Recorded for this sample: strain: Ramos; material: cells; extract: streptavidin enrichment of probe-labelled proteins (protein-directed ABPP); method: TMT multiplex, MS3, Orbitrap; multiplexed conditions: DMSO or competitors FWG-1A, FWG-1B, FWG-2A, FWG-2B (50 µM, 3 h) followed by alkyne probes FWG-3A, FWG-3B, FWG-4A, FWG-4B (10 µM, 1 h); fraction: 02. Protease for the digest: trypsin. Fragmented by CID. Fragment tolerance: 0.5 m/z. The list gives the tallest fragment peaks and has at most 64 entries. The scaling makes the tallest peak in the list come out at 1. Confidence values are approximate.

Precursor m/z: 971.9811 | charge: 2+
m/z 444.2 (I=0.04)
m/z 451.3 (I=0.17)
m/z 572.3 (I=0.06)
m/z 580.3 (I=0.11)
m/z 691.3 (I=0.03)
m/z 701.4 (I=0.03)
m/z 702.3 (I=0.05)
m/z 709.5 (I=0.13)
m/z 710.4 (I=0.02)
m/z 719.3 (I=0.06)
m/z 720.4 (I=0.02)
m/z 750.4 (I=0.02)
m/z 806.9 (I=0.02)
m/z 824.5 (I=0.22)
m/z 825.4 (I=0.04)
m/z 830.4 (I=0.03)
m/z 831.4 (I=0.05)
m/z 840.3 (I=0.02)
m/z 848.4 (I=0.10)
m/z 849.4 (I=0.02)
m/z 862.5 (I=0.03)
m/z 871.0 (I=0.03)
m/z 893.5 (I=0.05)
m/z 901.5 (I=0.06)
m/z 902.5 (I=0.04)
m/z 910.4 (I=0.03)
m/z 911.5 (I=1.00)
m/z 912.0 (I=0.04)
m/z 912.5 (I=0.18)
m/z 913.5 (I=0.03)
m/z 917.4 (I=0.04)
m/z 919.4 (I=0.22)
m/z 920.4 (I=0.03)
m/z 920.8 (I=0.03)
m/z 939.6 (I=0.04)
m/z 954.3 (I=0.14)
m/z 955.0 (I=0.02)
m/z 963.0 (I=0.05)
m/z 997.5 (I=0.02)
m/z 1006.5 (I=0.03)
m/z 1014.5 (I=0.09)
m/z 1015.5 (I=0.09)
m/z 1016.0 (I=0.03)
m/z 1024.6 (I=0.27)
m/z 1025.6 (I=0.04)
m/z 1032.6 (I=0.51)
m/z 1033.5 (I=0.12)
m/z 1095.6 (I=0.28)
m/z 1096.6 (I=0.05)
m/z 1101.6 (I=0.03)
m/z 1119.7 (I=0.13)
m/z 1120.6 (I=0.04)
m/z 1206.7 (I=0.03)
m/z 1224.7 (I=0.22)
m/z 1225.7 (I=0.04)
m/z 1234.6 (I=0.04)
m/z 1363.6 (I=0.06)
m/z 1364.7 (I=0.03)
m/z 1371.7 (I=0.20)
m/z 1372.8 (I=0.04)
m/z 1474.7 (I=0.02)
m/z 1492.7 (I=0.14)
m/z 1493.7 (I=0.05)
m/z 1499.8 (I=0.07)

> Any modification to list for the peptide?
Yes, it carries a TMTpro tag on K14.

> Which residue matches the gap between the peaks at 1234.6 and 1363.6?
The interval measures 129.0 and matches glutamate (E), residue mass 129.0.

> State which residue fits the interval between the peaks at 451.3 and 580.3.
The step is 129.0; glutamate (E) has residue mass 129.0 and matches it.

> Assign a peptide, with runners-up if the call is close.
- DSQLQFEAISDEEK[TMTpro], 99%

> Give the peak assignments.
b4 at 444.2; y1 at 451.3; b5 at 572.3; y2 at 580.3; b6-H2O at 701.4; b6-NH3 at 702.3; y3 at 709.5; y3 M+1 at 710.4; b6 at 719.3; b6 M+1 at 720.4; y4 at 824.5; y4 M+1 at 825.4; b7-H2O at 830.4; b7-NH3 at 831.4; b7 at 848.4; b7 M+1 at 849.4; y12 2+ at 871.0; y5-H2O at 893.5; b8-H2O at 901.5; y5 at 911.5; b8 at 919.4; b8 M+1 at 920.4; y6-H2O at 1006.5; b9-H2O at 1014.5; y6 at 1024.6; y6 M+1 at 1025.6; b9 at 1032.6; b9 M+1 at 1033.5; y7 at 1095.6; y7 M+1 at 1096.6; b10-H2O at 1101.6; b10 at 1119.7; b10 M+1 at 1120.6; y8 at 1224.7; y8 M+1 at 1225.7; b11 at 1234.6; b12 at 1363.6; b12 M+1 at 1364.7; y9 at 1371.7; y9 M+1 at 1372.8; b13-H2O at 1474.7; b13 at 1492.7; b13 M+1 at 1493.7; y10 at 1499.8

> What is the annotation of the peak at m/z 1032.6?
The peak at m/z 1032.6 is assigned to b9, which represents the first 9 residues (DSQLQFEAI), charge 1+.

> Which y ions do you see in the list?
y1, y2, y3, y4, y5, y6, y7, y8, y9, y10 and y12.